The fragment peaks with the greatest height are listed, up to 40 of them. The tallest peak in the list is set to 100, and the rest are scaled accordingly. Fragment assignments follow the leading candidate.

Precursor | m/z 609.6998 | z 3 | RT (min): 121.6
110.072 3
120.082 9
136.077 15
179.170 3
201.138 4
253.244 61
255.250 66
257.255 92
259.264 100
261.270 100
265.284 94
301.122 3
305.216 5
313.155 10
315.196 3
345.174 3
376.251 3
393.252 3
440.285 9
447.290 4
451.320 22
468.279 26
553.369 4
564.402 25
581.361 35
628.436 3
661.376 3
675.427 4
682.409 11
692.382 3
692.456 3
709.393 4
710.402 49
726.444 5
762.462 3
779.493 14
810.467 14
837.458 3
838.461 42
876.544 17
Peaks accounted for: 451.320 is y1 +K[TMTpro]; 564.402 is y2 +L; 692.456 is y3 +Q; 779.493 is y4 +S; 876.544 is y5 +P; 468.279 is b1 +[TMTpro]-Y; 581.361 is b2 +L; 710.402 is b3 +E; 838.461 is b4 +Q; 762.462 is y4-NH3; 440.285 is a1; 553.369 is a2; 682.409 is a3; 810.467 is a4; 136.077 is immonium Y; 305.216 is whole tag
Best match: [TMTpro]-YLEQLPSQLK[TMTpro]
Est. probability: 0.99
Elemental formula: C72[13C]14H141N15[15N]4O23 | Calculated mass: 1826.0799 Da | Precursor mass error: -1.3 ppm | Explained intensity: 34% | Bonds covered: 9 of 9 | Peptide ends: one end was not made by the enzyme | Residues the ladder does not order: none

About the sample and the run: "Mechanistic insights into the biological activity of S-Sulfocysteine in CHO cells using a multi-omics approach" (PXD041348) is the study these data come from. Source species: Cricetulus griseus. Recorded for this sample: run type: fraction series; strain: CHO-K1 GS; material: cells; extract: tryptic peptides, high pH reversed-phase fraction; fraction: fraction 3. The proteins underwent trypsin digestion. Run on timsTOF Pro.